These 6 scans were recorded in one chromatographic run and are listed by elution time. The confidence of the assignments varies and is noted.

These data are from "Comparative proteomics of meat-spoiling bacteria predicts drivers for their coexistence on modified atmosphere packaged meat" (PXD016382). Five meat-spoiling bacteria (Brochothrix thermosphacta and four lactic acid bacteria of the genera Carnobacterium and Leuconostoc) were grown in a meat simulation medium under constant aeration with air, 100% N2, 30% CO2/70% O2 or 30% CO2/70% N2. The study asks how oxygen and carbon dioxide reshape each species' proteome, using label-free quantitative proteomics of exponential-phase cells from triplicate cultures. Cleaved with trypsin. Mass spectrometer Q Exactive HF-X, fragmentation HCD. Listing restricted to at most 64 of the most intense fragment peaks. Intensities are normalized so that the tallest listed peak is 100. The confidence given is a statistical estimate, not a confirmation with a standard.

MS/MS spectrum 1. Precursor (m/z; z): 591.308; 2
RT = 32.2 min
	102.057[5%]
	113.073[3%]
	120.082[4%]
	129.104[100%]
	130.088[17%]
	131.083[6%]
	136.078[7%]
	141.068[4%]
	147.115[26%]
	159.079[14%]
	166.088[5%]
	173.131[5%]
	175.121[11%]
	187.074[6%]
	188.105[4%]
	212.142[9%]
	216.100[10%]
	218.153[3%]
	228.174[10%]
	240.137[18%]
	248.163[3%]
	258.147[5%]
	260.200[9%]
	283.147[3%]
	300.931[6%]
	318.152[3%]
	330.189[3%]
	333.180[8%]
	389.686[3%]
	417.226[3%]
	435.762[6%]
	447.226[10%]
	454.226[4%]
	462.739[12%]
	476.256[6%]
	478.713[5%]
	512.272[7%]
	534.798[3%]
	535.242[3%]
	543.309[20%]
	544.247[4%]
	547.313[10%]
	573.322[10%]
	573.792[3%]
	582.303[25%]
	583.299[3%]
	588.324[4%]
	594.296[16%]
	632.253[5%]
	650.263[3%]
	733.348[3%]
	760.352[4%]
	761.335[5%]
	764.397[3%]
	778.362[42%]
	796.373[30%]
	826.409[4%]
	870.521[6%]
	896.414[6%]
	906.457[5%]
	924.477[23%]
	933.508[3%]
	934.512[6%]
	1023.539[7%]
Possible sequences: {"GTVKW[+15.9949]FNGEK": 0.90}
Mods: oxidation on W5
Elemental formula: C54H80N14O16
Calculated monoisotopic mass: 1180.5877 Da
Bond coverage: 8 of 9
Observed mass: 1180.601 Da
Annotation:
	102.057[5%] "imm E"
	113.073[3%] "?"
	120.082[4%] "imm F"
	129.104[100%] "y1-H2O"
	130.088[17%] "y1-NH3"
	131.083[6%] "a2"
	136.078[7%] "?"
	141.068[4%] "b2-H2O"
	147.115[26%] "y1"
	159.079[14%] "b2"
	166.088[5%] "?"
	173.131[5%] "?"
	175.121[11%] "?"
	187.074[6%] "int. GE"
	188.105[4%] "?"
	212.142[9%] "?"
	216.100[10%] "?"
	218.153[3%] "?"
	228.174[10%] "int. VK"
	240.137[18%] "b3-H2O"
	248.163[3%] "?"
	258.147[5%] "b3"
	260.200[9%] "?"
	283.147[3%] "?"
	300.931[6%] "?"
	318.152[3%] "?"
	330.189[3%] "?"
	333.180[8%] "y3"
	389.686[3%] "y6-H2O²⁺"
	417.226[3%] "?"
	435.762[6%] "?"
	447.226[10%] "y4"
	454.226[4%] "y7-NH3²⁺"
	462.739[12%] "y7²⁺"
	476.256[6%] "?"
	478.713[5%] "?"
	512.272[7%] "y8²⁺"
	534.798[3%] "?"
	535.242[3%] "?"
	543.309[20%] "?"
	544.247[4%] "?"
	547.313[10%] "?"
	573.322[10%] "?"
	573.792[3%] "?"
	582.303[25%] "precursor-H2O²⁺"
	583.299[3%] "?"
	588.324[4%] "b5"
	594.296[16%] "y5"
	632.253[5%] "?"
	650.263[3%] "?"
	733.348[3%] "?"
	760.352[4%] "?"
	761.335[5%] "?"
	764.397[3%] "?"
	778.362[42%] "y6-H2O"
	796.373[30%] "y6"
	826.409[4%] "?"
	870.521[6%] "?"
	896.414[6%] "?"
	906.457[5%] "b8"
	924.477[23%] "y7"
	933.508[3%] "?"
	934.512[6%] "?"
	1023.539[7%] "y8"

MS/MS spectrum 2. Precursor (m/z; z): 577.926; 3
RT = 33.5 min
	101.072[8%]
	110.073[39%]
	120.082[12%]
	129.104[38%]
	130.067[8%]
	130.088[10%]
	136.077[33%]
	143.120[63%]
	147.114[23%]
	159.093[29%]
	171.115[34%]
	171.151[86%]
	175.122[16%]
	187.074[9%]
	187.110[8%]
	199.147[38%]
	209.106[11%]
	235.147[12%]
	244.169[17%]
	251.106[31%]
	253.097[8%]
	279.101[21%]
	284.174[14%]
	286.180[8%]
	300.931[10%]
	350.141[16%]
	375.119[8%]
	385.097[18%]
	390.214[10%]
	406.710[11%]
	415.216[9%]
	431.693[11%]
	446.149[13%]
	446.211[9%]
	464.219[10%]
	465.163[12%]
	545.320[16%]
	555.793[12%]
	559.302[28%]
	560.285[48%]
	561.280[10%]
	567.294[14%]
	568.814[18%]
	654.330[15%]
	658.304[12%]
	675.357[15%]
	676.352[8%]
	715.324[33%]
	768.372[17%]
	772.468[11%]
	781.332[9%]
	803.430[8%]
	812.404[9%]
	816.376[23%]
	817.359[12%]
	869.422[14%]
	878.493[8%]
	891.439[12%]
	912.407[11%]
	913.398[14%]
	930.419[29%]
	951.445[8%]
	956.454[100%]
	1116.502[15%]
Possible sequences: {"VAN[+0.9840]GSDAWNTGGADMHK": 0.90}
Mods: deamidation on N3
Elemental formula: C71H106N22O27S
Calculated monoisotopic mass: 1730.7318 Da
Bond coverage: 9 of 16
Observed mass: 1730.756 Da
Annotation:
	101.072[8%] "?"
	110.073[39%] "imm H"
	120.082[12%] "?"
	129.104[38%] "y1-H2O"
	130.067[8%] "?"
	130.088[10%] "y1-NH3"
	136.077[33%] "?"
	143.120[63%] "a2"
	147.114[23%] "y1"
	159.093[29%] "imm W"
	171.115[34%] "b2"
	171.151[86%] "?"
	175.122[16%] "?"
	187.074[9%] "?"
	187.110[8%] "?"
	199.147[38%] "?"
	209.106[11%] "?"
	235.147[12%] "?"
	244.169[17%] "?"
	251.106[31%] "?"
	253.097[8%] "?"
	279.101[21%] "?"
	284.174[14%] "y2"
	286.180[8%] "?"
	300.931[10%] "?"
	350.141[16%] "?"
	375.119[8%] "int. N[+0.9840]GSD"
	385.097[18%] "?"
	390.214[10%] "?"
	406.710[11%] "?"
	415.216[9%] "y3"
	431.693[11%] "?"
	446.149[13%] "?"
	446.211[9%] "?"
	464.219[10%] "?"
	465.163[12%] "?"
	545.320[16%] "?"
	555.793[12%] "?"
	559.302[28%] "?"
	560.285[48%] "?"
	561.280[10%] "?"
	567.294[14%] "?"
	568.814[18%] "?"
	654.330[15%] "?"
	658.304[12%] "y6"
	675.357[15%] "?"
	676.352[8%] "?"
	715.324[33%] "y7"
	768.372[17%] "?"
	772.468[11%] "?"
	781.332[9%] "y15²⁺"
	803.430[8%] "?"
	812.404[9%] "?"
	816.376[23%] "y8"
	817.359[12%] "?"
	869.422[14%] "?"
	878.493[8%] "?"
	891.439[12%] "?"
	912.407[11%] "y9-H2O"
	913.398[14%] "y9-NH3"
	930.419[29%] "y9"
	951.445[8%] "?"
	956.454[100%] "?"
	1116.502[15%] "y10"

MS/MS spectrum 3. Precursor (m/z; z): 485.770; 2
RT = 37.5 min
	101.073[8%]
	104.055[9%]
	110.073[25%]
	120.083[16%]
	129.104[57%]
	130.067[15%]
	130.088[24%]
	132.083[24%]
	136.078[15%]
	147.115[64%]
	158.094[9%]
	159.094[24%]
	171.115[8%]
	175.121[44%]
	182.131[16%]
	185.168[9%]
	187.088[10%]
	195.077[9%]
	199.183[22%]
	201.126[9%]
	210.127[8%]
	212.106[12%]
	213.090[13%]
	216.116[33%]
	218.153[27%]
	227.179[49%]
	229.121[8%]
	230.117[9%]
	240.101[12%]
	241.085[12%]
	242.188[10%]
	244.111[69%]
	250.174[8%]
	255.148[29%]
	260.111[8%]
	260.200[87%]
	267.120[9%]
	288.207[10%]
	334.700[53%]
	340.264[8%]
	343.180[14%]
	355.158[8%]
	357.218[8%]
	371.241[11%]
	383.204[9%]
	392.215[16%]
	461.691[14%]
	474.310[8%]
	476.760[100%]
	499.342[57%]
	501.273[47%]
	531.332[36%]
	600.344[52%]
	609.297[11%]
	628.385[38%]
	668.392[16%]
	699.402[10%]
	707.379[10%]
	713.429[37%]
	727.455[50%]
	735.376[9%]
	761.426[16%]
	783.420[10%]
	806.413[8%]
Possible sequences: {"QELVD[-18.0106]SVAK": 0.55, "QELVDS[-18.0106]VAK": 0.30}
Same sequence; the site is what is uncertain.
Observed mass: 969.525 Da
Annotation, assuming the first:
	101.073[8%] "a1"
	104.055[9%] "?"
	110.073[25%] "?"
	120.083[16%] "?"
	129.104[57%] "y1-H2O"
	130.067[15%] "?"
	130.088[24%] "y1-NH3"
	132.083[24%] "?"
	136.078[15%] "?"
	147.115[64%] "y1"
	158.094[9%] "?"
	159.094[24%] "?"
	171.115[8%] "?"
	175.121[44%] "?"
	182.131[16%] "?"
	185.168[9%] "?"
	187.088[10%] "?"
	195.077[9%] "?"
	199.183[22%] "?"
	201.126[9%] "y2-NH3"
	210.127[8%] "?"
	212.106[12%] "?"
	213.090[13%] "?"
	216.116[33%] "?"
	218.153[27%] "y2"
	227.179[49%] "?"
	229.121[8%] "?"
	230.117[9%] "a2"
	240.101[12%] "b2-H2O"
	241.085[12%] "b2-NH3"
	242.188[10%] "?"
	244.111[69%] "?"
	250.174[8%] "?"
	255.148[29%] "?"
	260.111[8%] "?"
	260.200[87%] "?"
	267.120[9%] "?"
	288.207[10%] "?"
	334.700[53%] "?"
	340.264[8%] "?"
	343.180[14%] "?"
	355.158[8%] "?"
	357.218[8%] "y7²⁺"
	371.241[11%] "?"
	383.204[9%] "?"
	392.215[16%] "?"
	461.691[14%] "?"
	474.310[8%] "?"
	476.760[100%] "precursor-H2O²⁺"
	499.342[57%] "?"
	501.273[47%] "y5"
	531.332[36%] "?"
	600.344[52%] "y6"
	609.297[11%] "?"
	628.385[38%] "?"
	668.392[16%] "?"
	699.402[10%] "?"
	707.379[10%] "?"
	713.429[37%] "y7"
	727.455[50%] "?"
	735.376[9%] "b7-H2O"
	761.426[16%] "?"
	783.420[10%] "?"
	806.413[8%] "b8-H2O"

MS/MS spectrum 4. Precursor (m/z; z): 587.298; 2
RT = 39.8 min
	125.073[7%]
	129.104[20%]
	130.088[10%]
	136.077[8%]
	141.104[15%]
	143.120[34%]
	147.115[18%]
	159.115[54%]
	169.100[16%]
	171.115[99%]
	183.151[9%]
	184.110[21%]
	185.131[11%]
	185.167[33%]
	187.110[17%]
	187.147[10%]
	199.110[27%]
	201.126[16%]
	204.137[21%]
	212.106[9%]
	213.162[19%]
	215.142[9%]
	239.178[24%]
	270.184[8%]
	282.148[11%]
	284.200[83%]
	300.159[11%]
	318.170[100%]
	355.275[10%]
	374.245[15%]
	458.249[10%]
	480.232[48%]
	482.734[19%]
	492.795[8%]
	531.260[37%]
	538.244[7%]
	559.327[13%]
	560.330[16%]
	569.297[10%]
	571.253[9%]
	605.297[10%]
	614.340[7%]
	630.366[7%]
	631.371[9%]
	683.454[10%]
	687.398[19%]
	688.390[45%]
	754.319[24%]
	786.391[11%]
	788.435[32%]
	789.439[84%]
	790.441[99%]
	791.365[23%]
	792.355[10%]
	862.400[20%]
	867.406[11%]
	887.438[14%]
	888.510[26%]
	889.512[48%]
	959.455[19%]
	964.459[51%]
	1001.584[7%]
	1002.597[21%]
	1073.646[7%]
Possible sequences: {"LTPAGEAMRPM": 0.65, "another sequence or form": 0.35}
Observed mass: 1172.581 Da
Annotation:
	125.073[7%] "?"
	129.104[20%] "?"
	130.088[10%] "?"
	136.077[8%] "?"
	141.104[15%] "?"
	143.120[34%] "?"
	147.115[18%] "?"
	159.115[54%] "?"
	169.100[16%] "?"
	171.115[99%] "?"
	183.151[9%] "?"
	184.110[21%] "?"
	185.131[11%] "?"
	185.167[33%] "?"
	187.110[17%] "?"
	187.147[10%] "a2"
	199.110[27%] "?"
	201.126[16%] "?"
	204.137[21%] "?"
	212.106[9%] "?"
	213.162[19%] "?"
	215.142[9%] "b2"
	239.178[24%] "?"
	270.184[8%] "?"
	282.148[11%] "?"
	284.200[83%] "a3"
	300.159[11%] "?"
	318.170[100%] "?"
	355.275[10%] "?"
	374.245[15%] "?"
	458.249[10%] "?"
	480.232[48%] "y9²⁺"
	482.734[19%] "?"
	492.795[8%] "?"
	531.260[37%] "?"
	538.244[7%] "?"
	559.327[13%] "?"
	560.330[16%] "?"
	569.297[10%] "b6"
	571.253[9%] "?"
	605.297[10%] "y5"
	614.340[7%] "?"
	630.366[7%] "?"
	631.371[9%] "?"
	683.454[10%] "?"
	687.398[19%] "?"
	688.390[45%] "?"
	754.319[24%] "?"
	786.391[11%] "?"
	788.435[32%] "?"
	789.439[84%] "?"
	790.441[99%] "?"
	791.365[23%] "y7"
	792.355[10%] "?"
	862.400[20%] "y8"
	867.406[11%] "?"
	887.438[14%] "?"
	888.510[26%] "?"
	889.512[48%] "?"
	959.455[19%] "y9"
	964.459[51%] "?"
	1001.584[7%] "?"
	1002.597[21%] "?"
	1073.646[7%] "?"

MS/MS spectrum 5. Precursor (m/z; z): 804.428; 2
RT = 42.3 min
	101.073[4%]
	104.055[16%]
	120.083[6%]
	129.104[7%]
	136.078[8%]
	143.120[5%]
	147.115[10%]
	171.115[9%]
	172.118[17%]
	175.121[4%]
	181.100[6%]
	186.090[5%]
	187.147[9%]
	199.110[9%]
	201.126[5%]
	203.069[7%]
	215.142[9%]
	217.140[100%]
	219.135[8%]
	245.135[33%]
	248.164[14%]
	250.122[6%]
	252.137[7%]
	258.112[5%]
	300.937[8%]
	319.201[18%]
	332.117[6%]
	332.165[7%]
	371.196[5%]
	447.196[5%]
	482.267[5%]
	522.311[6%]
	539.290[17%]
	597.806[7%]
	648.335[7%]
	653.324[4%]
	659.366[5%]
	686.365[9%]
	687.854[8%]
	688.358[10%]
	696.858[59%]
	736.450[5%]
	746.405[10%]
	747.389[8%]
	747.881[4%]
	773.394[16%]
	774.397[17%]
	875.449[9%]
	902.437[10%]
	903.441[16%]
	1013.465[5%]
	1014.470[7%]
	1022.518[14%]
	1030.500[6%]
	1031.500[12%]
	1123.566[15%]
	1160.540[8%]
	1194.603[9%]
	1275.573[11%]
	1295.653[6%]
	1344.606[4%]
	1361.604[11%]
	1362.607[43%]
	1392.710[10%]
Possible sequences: {"LTPTATFESHYIAR as its M+1 isotope": 0.99}
Mods: none
Elemental formula: C73H111N19O22
Calculated monoisotopic mass: 1605.8151 Da
Bond coverage: 11 of 13
Observed mass: 1606.841 Da (M+1 peak)
Annotation:
	101.073[4%] "?"
	104.055[16%] "?"
	120.083[6%] "imm F"
	129.104[7%] "?"
	136.078[8%] "imm Y"
	143.120[5%] "?"
	147.115[10%] "?"
	171.115[9%] "?"
	172.118[17%] "?"
	175.121[4%] "y1"
	181.100[6%] "?"
	186.090[5%] "?"
	187.147[9%] "a2"
	199.110[9%] "?"
	201.126[5%] "?"
	203.069[7%] "?"
	215.142[9%] "b2"
	217.140[100%] "?"
	219.135[8%] "?"
	245.135[33%] "?"
	248.164[14%] "?"
	250.122[6%] "?"
	252.137[7%] "?"
	258.112[5%] "?"
	300.937[8%] "?"
	319.201[18%] "?"
	332.117[6%] "?"
	332.165[7%] "?"
	371.196[5%] "int. TPTA"
	447.196[5%] "?"
	482.267[5%] "?"
	522.311[6%] "y4"
	539.290[17%] "?"
	597.806[7%] "y10²⁺"
	648.335[7%] "y11²⁺"
	653.324[4%] "?"
	659.366[5%] "y5"
	686.365[9%] "?"
	687.854[8%] "y12-H2O²⁺"
	688.358[10%] "y12-H2O²⁺ 13C"
	696.858[59%] "y12²⁺"
	736.450[5%] "?"
	746.405[10%] "y6"
	747.389[8%] "y13²⁺"
	747.881[4%] "?"
	773.394[16%] "?"
	774.397[17%] "?"
	875.449[9%] "y7"
	902.437[10%] "?"
	903.441[16%] "?"
	1013.465[5%] "?"
	1014.470[7%] "?"
	1022.518[14%] "y8"
	1030.500[6%] "?"
	1031.500[12%] "?"
	1123.566[15%] "y9"
	1160.540[8%] "?"
	1194.603[9%] "y10"
	1275.573[11%] "?"
	1295.653[6%] "y11"
	1344.606[4%] "?"
	1361.604[11%] "?"
	1362.607[43%] "?"
	1392.710[10%] "y12"

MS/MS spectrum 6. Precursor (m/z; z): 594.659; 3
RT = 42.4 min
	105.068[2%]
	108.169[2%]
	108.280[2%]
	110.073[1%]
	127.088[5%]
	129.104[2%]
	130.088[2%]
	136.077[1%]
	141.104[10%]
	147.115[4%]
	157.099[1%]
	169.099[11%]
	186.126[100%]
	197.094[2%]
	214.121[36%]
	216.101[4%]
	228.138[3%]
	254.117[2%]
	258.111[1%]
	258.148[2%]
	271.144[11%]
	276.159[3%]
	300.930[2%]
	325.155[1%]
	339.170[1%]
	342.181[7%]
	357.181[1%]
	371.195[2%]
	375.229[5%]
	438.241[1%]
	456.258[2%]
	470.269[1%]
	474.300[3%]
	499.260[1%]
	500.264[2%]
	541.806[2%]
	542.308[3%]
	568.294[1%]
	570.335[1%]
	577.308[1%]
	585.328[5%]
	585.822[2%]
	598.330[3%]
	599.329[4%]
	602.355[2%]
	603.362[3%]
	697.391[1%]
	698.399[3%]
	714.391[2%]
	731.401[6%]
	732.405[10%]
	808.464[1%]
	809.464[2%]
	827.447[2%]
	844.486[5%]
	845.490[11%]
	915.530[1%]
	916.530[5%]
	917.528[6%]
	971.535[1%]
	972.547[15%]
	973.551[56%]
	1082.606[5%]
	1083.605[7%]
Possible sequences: {"VGWLFNYGRKDAVEK": 0.80, "another sequence or form": 0.20}
Observed mass: 1780.955 Da
Annotation:
	105.068[2%] "?"
	108.169[2%] "?"
	108.280[2%] "?"
	110.073[1%] "?"
	127.088[5%] "?"
	129.104[2%] "a2"
	130.088[2%] "y1-NH3"
	136.077[1%] "imm Y"
	141.104[10%] "?"
	147.115[4%] "y1"
	157.099[1%] "b2"
	169.099[11%] "?"
	186.126[100%] "?"
	197.094[2%] "?"
	214.121[36%] "?"
	216.101[4%] "?"
	228.138[3%] "?"
	254.117[2%] "?"
	258.111[1%] "?"
	258.148[2%] "y2-H2O"
	271.144[11%] "?"
	276.159[3%] "y2"
	300.930[2%] "?"
	325.155[1%] "?"
	339.170[1%] "?"
	342.181[7%] "?"
	357.181[1%] "?"
	371.195[2%] "?"
	375.229[5%] "y3"
	438.241[1%] "?"
	456.258[2%] "?"
	470.269[1%] "?"
	474.300[3%] "?"
	499.260[1%] "?"
	500.264[2%] "?"
	541.806[2%] "?"
	542.308[3%] "?"
	568.294[1%] "?"
	570.335[1%] "?"
	577.308[1%] "?"
	585.328[5%] "b5-H2O"
	585.822[2%] "?"
	598.330[3%] "?"
	599.329[4%] "?"
	602.355[2%] "?"
	603.362[3%] "?"
	697.391[1%] "?"
	698.399[3%] "?"
	714.391[2%] "?"
	731.401[6%] "?"
	732.405[10%] "?"
	808.464[1%] "?"
	809.464[2%] "?"
	827.447[2%] "?"
	844.486[5%] "?"
	845.490[11%] "y7"
	915.530[1%] "?"
	916.530[5%] "?"
	917.528[6%] "?"
	971.535[1%] "?"
	972.547[15%] "?"
	973.551[56%] "?"
	1082.606[5%] "?"
	1083.605[7%] "?"